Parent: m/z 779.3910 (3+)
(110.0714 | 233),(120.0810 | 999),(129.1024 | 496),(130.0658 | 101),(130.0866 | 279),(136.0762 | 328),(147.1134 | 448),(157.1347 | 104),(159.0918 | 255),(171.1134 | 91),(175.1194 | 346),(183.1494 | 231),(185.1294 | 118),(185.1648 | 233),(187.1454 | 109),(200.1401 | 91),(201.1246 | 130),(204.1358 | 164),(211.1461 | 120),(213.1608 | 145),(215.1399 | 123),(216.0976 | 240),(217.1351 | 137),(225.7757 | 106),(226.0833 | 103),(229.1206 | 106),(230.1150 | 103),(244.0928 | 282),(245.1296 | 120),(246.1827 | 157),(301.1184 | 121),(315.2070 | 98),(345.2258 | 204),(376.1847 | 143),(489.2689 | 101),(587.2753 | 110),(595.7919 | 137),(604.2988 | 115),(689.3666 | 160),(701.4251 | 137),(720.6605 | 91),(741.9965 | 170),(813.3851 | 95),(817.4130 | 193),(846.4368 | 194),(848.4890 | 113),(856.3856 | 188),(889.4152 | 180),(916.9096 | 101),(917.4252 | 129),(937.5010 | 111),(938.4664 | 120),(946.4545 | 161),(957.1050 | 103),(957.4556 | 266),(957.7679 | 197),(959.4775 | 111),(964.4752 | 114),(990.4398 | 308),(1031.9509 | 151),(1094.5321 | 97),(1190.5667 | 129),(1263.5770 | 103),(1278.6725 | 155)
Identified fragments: y1+ +K = 147.1134; y2+ +G = 204.1358; y4+ +GN(+0.98) = 376.1847; y5+ +L = 489.2689; y6+ +D = 604.2988; y8+ +NV = 817.4130; y9+ +E = 946.4545; y11+ +PF = 1190.5667; y11++ = 595.7919; b2+ +LA = 185.1294; y1-H2O+ = 129.1024; y1-NH3+ = 130.0866; y6-NH3+ = 587.2753; a2+ = 157.1347; int ASG = 216.0976; int GEN = 301.1184; imm F = 120.0810
Proposed peptide: LAGENIVFASGSPFENVDLGN(+0.98)GK
Probability correct: 0.90
Calculated monoisotopic mass: 2335.1332 Da; Mass error: +7.7 ppm; Matched intensity: 36%; Bond coverage: 9 of 22; Order not shown by the fragments: L1-A2, G3-S12, P13-F14, N16-V17, G20-N21

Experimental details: The proteins underwent trypsin digestion. The peptide ions were fragmented by HCD.